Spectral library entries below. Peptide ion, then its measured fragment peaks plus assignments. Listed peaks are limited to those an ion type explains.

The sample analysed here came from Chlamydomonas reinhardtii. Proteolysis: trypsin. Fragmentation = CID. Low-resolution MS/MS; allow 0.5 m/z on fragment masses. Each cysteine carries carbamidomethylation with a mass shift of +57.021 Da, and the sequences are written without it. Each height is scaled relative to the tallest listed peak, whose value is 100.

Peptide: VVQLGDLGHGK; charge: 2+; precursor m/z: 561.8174
[
327.26 | 39 b_3,
462.84 | 100 y_9++,
511.35 | 31 y_5,
512.44 | 33 y_10++,
552.99 | 86 prec-H2O++,
612.36 | 19 b_6,
683.33 | 86 y_7,
684.32 | 28 y_7 13C,
697.40 | 24 a_7,
796.39 | 57 y_8,
797.39 | 25 y_8 13C,
924.48 | 39 y_9,
925.41 | 23 y_9 13C
]
Conf.: 99%

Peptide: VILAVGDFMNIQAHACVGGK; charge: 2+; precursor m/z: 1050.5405
[
591.31 | 38 y_6,
728.33 | 47 y_7,
799.41 | 68 y_8,
800.40 | 33 y_8 13C,
803.19 | 38 y_15++,
852.73 | 43 y_16++,
888.29 | 57 y_17++,
910.44 | 33 y_9-NH3,
927.45 | 65 y_9,
944.92 | 100 y_18++,
1040.57 | 25 y_10,
1041.68 | 27 prec-H2O++,
1154.59 | 58 y_11,
1173.65 | 33 b_11,
1285.70 | 54 y_12,
1286.64 | 53 y_12 13C,
1432.72 | 43 y_13,
1604.75 | 84 y_15
]
Conf.: 99%

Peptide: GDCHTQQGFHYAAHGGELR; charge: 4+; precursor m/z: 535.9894
[
288.24 | 26 y_2,
474.19 | 8 y_4,
487.47 | 18 y_9++,
513.32 | 12 y_5-H2O,
516.48 | 26 b_9++,
524.58 | 100 y_14+++,
531.30 | 13 y_5,
555.68 | 13 y_10++,
558.18 | 16 y_15+++,
603.79 | 21 y_16+++,
618.86 | 33 b_17+++,
737.45 | 33 b_13++
]
Conf.: 99%

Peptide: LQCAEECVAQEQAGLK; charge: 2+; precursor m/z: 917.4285
[
516.36 | 16 y_5,
645.36 | 42 y_6,
731.34 | 14 b_6,
773.45 | 48 y_7,
774.41 | 17 y_7 13C,
797.05 | 55 y_14++,
844.46 | 100 y_8,
845.43 | 41 y_8 13C,
908.45 | 17 prec-H2O++,
943.53 | 25 y_9,
990.43 | 32 b_8,
1061.51 | 22 b_9,
1103.56 | 60 y_10,
1104.53 | 33 y_10 13C,
1189.51 | 19 b_10,
1232.63 | 45 y_11,
1233.62 | 35 y_11 13C,
1361.65 | 29 y_12,
1362.61 | 20 y_12 13C,
1432.72 | 20 y_13,
1433.72 | 14 y_13 13C,
1517.65 | 16 b_13,
1592.73 | 29 y_14,
1593.75 | 25 y_14 13C
]
Conf.: 99%